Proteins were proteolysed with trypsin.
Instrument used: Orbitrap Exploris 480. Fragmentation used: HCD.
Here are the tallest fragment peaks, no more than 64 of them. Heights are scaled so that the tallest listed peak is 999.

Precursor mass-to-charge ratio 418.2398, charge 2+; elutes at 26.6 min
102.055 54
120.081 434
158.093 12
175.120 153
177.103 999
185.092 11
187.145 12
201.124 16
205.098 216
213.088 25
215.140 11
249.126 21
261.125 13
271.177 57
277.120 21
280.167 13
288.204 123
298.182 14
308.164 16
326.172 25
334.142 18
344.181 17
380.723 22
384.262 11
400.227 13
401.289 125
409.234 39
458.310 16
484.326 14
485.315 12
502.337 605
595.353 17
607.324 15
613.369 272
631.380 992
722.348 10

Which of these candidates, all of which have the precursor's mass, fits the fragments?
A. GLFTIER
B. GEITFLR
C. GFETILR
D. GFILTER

Candidate C. In terms of matched b and y ions, the counts are 1 for A, 2 for B, 7 for C and 3 for D.

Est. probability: 0.99
Fragment assignments: immonium E (102.055), immonium F (120.081), y(1)-NH3 (158.093), y(1) (175.120), a(2) (177.103), int. TI-CO (187.145), b(2) (205.098), int. TI (215.140), int. FE-CO (249.126), y(2)-NH3 (271.177), int. FE (277.120), y(2) (288.204), int. ETI-H2O (326.172), b(3) (334.142), int. ETI (344.181), y(6)-H2O++ (380.723), y(3)-NH3 (384.262), y(3) (401.289), precursor-H2O++ (409.234), y(4)-H2O (484.326), y(4)-NH3 (485.315), y(4) (502.337), y(5)-H2O (613.369), y(5) (631.380)